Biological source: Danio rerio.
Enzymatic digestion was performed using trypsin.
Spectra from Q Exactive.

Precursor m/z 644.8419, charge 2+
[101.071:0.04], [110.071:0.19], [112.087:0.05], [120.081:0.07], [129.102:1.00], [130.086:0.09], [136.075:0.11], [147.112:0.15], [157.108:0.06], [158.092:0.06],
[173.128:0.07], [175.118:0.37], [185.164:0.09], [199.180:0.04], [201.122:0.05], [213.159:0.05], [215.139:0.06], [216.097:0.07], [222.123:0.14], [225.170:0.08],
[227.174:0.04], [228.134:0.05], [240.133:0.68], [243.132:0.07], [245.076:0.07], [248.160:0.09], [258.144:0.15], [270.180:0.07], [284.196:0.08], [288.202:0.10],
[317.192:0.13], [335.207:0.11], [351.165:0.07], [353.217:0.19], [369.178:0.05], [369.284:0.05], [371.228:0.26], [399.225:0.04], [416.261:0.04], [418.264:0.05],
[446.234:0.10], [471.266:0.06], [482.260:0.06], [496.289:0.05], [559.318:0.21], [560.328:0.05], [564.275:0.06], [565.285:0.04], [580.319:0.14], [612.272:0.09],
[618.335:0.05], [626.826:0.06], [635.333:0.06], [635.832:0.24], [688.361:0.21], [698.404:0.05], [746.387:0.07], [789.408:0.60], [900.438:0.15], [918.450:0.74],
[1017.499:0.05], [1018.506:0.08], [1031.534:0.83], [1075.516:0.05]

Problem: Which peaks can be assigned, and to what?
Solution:
175.118 → y1
317.192 → y3
446.234 → y4
559.318 → y5
688.361 → y6
789.408 → y7
918.450 → y8
1031.534 → y9
580.319 → y10^2+
258.144 → b2
371.228 → b3
157.108 → y1-18
158.092 → y1-17
900.438 → y8-18
240.133 → b2-18
353.217 → b3-18
482.260 → b4-18
635.832 → parent-18^2+
215.139 → internal LE-28
243.132 → internal LE
112.087 → Imm-R-17

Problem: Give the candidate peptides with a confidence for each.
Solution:
- EKLETELEAAR | 0.99